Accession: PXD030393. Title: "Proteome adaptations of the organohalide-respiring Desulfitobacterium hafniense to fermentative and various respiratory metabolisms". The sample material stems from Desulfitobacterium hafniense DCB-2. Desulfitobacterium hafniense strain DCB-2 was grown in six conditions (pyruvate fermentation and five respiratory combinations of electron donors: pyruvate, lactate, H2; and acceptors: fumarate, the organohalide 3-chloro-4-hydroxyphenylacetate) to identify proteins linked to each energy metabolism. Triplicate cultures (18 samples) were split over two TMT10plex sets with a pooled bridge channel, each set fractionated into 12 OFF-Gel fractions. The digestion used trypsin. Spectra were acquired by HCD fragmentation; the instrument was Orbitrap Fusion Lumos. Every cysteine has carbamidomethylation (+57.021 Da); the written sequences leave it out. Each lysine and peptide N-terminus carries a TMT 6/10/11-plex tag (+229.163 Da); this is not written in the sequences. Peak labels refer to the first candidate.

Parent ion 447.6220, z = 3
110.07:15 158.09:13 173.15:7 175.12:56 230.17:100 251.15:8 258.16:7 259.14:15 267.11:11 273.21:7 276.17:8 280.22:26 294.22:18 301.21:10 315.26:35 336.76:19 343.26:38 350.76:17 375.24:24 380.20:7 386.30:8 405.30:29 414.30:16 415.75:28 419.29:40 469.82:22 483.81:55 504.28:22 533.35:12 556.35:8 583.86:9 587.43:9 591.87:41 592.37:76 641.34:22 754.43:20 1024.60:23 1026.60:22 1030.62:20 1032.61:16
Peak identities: 175.12 (y1) | 276.17 (y2) | 375.24 (y3) | 504.28 (y4) | 641.34 (y5) | 754.43 (y6) | 587.43 (b1) | 294.22 (b1++) | 350.76 (b2++) | 419.29 (b3++) | 483.81 (b4++) | 533.35 (b5++) | 158.09 (y1-NH3) | 258.16 (y2-H2O) | 259.14 (y2-NH3) | 380.20 (int LHE) | 110.07 (immonium H) | 230.17 (intact tag)
Putative IDs:
- KLHEVTR: 99%
Chemical formula: C54[13C]8H107N15[15N]2O15 | Precursor error: +7.5 ppm | Share of listed intensity explained: 49% | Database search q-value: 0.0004 | From protein: Uncharacterized protein (Dhaf_0102, B8FY66) | Position in protein: 12-18 | Taxon: Desulfitobacterium hafniense | Neutral mass: 1339.844 Da | Residues whose order the peaks leave open: none